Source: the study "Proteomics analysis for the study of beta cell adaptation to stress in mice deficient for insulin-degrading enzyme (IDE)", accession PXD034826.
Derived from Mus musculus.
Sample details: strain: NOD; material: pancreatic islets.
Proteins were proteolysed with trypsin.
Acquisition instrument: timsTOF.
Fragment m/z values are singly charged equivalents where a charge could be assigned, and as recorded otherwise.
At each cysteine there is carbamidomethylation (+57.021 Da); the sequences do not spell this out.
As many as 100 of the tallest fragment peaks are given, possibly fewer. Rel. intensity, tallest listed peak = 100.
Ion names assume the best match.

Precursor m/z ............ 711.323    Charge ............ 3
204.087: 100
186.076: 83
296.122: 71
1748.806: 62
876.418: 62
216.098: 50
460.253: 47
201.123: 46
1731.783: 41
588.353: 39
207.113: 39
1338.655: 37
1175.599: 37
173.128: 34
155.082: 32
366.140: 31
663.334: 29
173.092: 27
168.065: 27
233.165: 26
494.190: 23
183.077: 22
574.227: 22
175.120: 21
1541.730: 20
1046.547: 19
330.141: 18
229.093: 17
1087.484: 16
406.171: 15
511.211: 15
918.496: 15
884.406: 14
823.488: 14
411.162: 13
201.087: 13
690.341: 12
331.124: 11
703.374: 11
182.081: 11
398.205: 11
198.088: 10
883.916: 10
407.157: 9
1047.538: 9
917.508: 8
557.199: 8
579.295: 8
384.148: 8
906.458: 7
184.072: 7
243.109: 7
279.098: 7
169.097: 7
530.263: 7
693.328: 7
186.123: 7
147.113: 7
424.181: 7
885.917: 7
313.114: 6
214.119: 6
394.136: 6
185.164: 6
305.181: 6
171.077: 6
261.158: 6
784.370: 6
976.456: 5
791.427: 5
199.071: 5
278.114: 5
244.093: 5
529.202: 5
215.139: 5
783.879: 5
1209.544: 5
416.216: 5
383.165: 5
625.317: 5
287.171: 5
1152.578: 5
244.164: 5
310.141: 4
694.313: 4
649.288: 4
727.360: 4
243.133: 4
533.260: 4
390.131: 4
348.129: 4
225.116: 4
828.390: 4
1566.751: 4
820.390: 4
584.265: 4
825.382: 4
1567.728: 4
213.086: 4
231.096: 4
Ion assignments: y1 +R = 175.120 | y4 +PTS = 460.253 | y5 +K = 588.353 | y6 +D = 703.374 | y8 +TL = 917.508 | y9 +E = 1046.547 | y10 +E = 1175.599 | y11 +Y = 1338.655 | y13 +NN = 1566.751 | y13(2+) = 783.879 | b2 +EA = 201.087 | y10-18(2+) = 579.295 | b2-18 = 183.077 | b4-18 = 411.162 | b5-18 = 574.227 | b12-17(2+) = 694.313 | a2 = 173.092 | HexNAc-2H2O = 168.065 | HexNAc-H2O = 186.076 | HexNAc = 204.087 | HexHexNAc = 366.140 | Y0(2+) = 883.916 | int NYE = 407.157
What it could be:
  EANNYEETLDKPTSR plus O-linked sugar of composition HexNAc1Hex1 (+365.132 Da), site not determined, probability 0.90
Neutral mass: 2130.947 Da